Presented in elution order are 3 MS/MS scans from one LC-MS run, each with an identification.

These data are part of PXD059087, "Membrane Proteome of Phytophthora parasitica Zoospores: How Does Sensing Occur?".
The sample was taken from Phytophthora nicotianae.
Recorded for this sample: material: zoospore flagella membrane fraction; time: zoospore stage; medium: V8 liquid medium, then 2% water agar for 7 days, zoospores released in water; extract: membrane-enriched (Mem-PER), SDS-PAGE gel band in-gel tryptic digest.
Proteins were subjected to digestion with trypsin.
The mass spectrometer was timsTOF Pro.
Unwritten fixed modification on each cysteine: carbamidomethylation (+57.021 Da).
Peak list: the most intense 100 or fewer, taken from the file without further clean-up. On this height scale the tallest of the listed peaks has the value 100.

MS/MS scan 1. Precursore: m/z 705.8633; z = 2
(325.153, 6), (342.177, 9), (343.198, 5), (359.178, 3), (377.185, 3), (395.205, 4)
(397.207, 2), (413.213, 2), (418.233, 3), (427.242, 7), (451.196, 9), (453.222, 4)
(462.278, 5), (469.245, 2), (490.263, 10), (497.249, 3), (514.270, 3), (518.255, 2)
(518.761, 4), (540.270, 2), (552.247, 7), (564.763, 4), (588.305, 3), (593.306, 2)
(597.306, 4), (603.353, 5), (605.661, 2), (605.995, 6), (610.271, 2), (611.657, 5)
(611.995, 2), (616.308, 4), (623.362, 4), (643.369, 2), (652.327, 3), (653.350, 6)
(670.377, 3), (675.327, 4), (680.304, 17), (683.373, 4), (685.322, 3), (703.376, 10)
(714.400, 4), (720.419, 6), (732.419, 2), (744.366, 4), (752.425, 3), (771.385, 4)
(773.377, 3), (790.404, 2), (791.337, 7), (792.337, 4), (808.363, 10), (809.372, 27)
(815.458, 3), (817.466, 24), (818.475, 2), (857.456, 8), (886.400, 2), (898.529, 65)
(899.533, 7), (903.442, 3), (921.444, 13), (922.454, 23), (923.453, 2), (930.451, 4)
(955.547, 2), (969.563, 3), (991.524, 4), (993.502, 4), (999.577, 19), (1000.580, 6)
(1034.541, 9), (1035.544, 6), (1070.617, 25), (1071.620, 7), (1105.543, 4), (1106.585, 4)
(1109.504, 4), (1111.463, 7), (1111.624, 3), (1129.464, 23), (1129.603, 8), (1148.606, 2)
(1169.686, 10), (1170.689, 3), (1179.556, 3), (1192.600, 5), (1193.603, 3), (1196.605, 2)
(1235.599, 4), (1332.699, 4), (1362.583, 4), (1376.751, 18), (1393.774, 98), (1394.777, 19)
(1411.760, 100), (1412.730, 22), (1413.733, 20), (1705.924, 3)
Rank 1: AFSALLQQTM[Oxidation]ER 0.90
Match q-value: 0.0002
From protein: Beta-adaptin protein C (AM587_10008994, W2P8X7)
Neutral mass: 1409.712 Da
Annotation:
mz,ion
359.178,b4-H2O
377.185,b4
451.196,y3
490.263,b5
552.247,y4
603.353,b6
616.308,y5-CH4SO
680.304,y5
744.366,y6-CH4SO
791.337,y6-NH3
792.337,y6-NH3 M+1
808.363,y6
903.442,y7-H2O
921.444,y7
1034.541,y8
1035.544,y8 M+1
1192.600,y10
1193.603,y10 M+1
Looks chimeric with: QNVATPEEAILVK/2 at m/z 706.40, with b3 342.177, b4 413.213, y8 898.529, y9 999.577, y10 1070.617, y11 1169.686

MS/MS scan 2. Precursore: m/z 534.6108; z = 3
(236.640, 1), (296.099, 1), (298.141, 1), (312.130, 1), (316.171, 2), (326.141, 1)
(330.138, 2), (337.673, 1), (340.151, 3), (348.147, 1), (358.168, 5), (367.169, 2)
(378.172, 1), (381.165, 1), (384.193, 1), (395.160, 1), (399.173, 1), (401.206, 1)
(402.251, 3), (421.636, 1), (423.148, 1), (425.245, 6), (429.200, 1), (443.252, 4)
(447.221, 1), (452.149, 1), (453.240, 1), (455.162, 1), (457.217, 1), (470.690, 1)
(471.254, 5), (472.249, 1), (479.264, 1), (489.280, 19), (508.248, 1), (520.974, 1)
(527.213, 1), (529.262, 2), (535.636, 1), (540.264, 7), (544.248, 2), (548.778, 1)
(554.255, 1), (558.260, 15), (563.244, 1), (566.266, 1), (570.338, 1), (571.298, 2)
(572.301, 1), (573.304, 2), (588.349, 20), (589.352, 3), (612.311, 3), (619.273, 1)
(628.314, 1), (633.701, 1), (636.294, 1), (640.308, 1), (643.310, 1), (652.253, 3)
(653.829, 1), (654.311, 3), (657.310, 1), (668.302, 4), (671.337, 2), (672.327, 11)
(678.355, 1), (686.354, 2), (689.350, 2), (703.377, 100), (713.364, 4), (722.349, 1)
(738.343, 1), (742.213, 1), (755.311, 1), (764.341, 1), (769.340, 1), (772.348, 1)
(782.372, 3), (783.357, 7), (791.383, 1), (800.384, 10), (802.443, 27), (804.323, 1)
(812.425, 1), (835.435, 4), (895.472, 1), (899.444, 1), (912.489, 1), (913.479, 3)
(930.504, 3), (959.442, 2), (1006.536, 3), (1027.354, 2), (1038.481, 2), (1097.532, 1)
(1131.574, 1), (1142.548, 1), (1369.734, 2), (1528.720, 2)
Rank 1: EIDISNQVDVSNLR 0.99
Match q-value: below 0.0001
From protein: Cytochrome b-c1 complex subunit Rieske, mitochondrial (AM587_10011233, W2M1B7)
Neutral mass: 1600.811 Da
Annotation:
mz,ion
340.151,b3-H2O
358.168,b3
401.206,internal-VDVS
402.251,y3
443.252,a4
453.240,b4-H2O
471.254,b4
472.249,y4-NH3
489.280,y4
540.264,b5-H2O
570.338,y5-H2O
588.349,y5
589.352,y5 M+1
654.311,b6-H2O
671.337,y12-H2O++
672.327,b6
686.354,y6-NH3
703.377,y6
782.372,b7-H2O
783.357,b7-NH3
800.384,b7
802.443,y7
899.444,b8
912.489,y8-H2O
913.479,y8-NH3
930.504,y8
1131.574,y10

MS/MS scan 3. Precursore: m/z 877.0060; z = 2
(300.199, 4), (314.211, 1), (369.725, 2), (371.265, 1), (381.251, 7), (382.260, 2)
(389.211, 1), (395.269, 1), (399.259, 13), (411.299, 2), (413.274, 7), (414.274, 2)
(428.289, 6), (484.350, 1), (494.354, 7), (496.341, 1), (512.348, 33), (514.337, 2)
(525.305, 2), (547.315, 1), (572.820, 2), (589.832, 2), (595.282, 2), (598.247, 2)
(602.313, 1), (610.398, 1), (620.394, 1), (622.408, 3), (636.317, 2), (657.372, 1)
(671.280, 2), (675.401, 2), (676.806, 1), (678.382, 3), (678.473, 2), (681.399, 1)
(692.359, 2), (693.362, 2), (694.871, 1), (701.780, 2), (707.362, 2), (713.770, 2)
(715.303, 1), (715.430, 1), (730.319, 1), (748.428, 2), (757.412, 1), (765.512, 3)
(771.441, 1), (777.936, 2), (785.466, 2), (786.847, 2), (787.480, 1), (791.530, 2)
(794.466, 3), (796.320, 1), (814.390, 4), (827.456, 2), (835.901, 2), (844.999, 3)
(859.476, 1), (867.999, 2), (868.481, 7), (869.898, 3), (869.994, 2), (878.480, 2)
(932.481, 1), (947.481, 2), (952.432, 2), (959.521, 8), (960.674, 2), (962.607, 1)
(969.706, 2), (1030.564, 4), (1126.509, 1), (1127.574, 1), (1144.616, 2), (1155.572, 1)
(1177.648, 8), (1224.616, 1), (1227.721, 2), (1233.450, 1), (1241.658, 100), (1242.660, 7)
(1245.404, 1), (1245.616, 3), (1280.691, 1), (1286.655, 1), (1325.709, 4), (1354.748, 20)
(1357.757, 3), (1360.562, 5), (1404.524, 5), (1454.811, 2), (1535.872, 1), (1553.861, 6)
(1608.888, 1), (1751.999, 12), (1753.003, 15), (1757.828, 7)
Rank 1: VVTVLPNAGDIM[Oxidation]VPLAK 0.99
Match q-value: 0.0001
Neutral mass: 1751.997 Da
Annotation:
mz,ion
300.199,b3
314.211,y3-NH3
371.265,a4
381.251,b4-H2O
399.259,b4
428.289,y4
484.350,a5
512.348,b5
610.398,y6-CH4SO
657.372,y6-NH3
777.936,y15++
787.480,y7
794.466,b8
827.456,y16++
844.999,parent-CH4SO++
867.999,parent-H2O++
868.481,parent-NH3++
959.521,y9
1030.564,y10
1127.574,y11-NH3
1144.616,y11
1224.616,y12-NH3
1241.658,y12
1242.660,y12 M+1
1325.709,b13
1354.748,y13
1535.872,b15
1753.003,parent